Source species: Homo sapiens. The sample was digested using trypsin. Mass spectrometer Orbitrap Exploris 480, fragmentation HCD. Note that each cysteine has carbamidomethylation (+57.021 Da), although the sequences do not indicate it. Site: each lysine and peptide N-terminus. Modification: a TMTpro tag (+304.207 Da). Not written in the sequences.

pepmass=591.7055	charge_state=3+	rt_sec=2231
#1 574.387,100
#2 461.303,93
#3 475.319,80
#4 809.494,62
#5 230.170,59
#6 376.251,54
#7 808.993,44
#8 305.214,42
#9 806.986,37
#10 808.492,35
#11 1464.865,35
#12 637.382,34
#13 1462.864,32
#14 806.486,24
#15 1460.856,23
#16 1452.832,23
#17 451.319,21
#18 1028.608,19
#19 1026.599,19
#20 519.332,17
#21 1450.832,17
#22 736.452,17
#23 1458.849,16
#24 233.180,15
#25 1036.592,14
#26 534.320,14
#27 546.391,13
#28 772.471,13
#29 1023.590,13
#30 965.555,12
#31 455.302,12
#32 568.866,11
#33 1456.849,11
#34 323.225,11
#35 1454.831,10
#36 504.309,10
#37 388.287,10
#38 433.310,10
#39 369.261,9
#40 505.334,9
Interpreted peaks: {"451.319": "y1", "637.382": "y3", "736.452": "y4", "965.555": "y6", "1036.592": "y7", "369.261": "b1++", "455.302": "b3++", "519.332": "b4++", "568.866": "b5++", "433.310": "y1-H2O", "305.214": "tag ion"}
Peptide matches:
1) KATQVGEK (90%)
Chemical formula: C60[13C]21H140N14[15N]6O22; Calculated mass: 1772.0978 Da; Protein match: Vasodilator-stimulated phosphoprotein (VASP, P50552); Neutral mass: 1772.095 Da